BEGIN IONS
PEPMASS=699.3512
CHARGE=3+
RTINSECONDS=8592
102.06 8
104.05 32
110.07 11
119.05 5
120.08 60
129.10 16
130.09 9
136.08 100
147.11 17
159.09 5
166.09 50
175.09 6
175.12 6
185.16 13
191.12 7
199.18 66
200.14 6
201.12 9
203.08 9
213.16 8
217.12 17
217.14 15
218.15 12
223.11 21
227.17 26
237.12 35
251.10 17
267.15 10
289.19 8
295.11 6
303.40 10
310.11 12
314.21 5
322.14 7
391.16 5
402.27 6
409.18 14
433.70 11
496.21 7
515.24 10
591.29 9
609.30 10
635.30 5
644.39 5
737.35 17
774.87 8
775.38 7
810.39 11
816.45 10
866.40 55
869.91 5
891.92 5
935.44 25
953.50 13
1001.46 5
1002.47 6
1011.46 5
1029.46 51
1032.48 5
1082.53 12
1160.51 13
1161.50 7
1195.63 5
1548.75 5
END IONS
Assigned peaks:
147.11: y1 +K
218.15: y2 +A
289.19: y3 +A
402.27: y4 +L
644.39: y6 +LE
816.45: y8 +GD
953.50: y9 +H
1082.53: y10 +E
1195.63: y11 +I
1548.75: y14 +SYC
774.87: y14²⁺
810.39: y15²⁺ +A
891.92: y16²⁺ +Y
935.44: y17²⁺ +S
227.17: b2 +LL
314.21: b3 +S
129.10: y1-H2O
130.09: y1-NH3
200.14: y2-H2O
201.12: y2-NH3
199.18: a2
310.11: int HGD
322.14: int SYA
102.06: immonium E
110.07: immonium H
136.08: immonium Y
Ranked matches:
* LLSYASYCIEHGDLELAAK	near certain
Modified residues: none | Chemical formula: C94H146N22O30S | Calculated monoisotopic mass: 2095.0296 Da | Matched intensity: 42% | Backbone bonds with an ion: 13 of 18 | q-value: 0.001 | Neutral mass: 2095.032 Da

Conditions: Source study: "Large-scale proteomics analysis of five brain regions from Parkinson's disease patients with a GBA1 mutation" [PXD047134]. Taxon: Homo sapiens. Non-targeted proteomics of post-mortem brain tissue from Parkinson's disease patients with a GBA1 mutation, idiopathic Parkinson's disease patients and matched controls. The study asks how protein levels and pathways differ between these groups across five brain regions. Conditions of this sample: material: brain tissue; clinical group: idiopathic Parkinson's disease. Digestion of the proteins employed trypsin. Fragmentation by HCD; spectra measured on Q Exactive HF.